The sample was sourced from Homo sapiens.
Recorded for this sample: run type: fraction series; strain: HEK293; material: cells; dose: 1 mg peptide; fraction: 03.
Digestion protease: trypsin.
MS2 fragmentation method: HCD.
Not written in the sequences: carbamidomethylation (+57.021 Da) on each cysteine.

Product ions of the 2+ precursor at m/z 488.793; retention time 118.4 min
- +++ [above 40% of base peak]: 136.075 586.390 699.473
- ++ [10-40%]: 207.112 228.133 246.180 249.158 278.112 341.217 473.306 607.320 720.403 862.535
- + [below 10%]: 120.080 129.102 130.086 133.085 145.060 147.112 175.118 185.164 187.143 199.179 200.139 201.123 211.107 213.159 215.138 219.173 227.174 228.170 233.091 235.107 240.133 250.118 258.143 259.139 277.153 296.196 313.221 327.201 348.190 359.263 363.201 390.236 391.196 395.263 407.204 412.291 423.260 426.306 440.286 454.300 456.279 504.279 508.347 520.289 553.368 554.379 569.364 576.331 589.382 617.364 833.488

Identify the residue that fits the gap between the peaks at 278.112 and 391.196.
The gap amounts to 113.084; the matching residue is leucine or isoleucine (L/I) at residue mass 113.084.

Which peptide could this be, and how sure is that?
{"[+43.0058]-AYILNLVK": 0.99}

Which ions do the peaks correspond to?
147.11 → y1
246.18 → y2
359.26 → y3
473.31 → y4
586.39 → y5
699.47 → y6
862.54 → y7
278.11 → b2
391.20 → b3
504.28 → b4
129.10 → y1-H2O
130.09 → y1-NH3
228.17 → y2-H2O
456.28 → y4-NH3
569.36 → y5-NH3
423.26 → y7-NH3²⁺
250.12 → a2
363.20 → a3
185.16 → LV-CO internal
199.18 → IL-CO internal
200.14 → LN-CO internal
213.16 → LV internal
227.17 → IL internal
228.13 → LN internal
249.16 → YI-CO internal
277.15 → YI internal
327.20 → NLV internal
341.22 → ILN internal
390.24 → YIL internal
440.29 → LNLV internal
454.30 → ILNL internal
136.08 → Y immonium

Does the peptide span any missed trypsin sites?
No missed sites.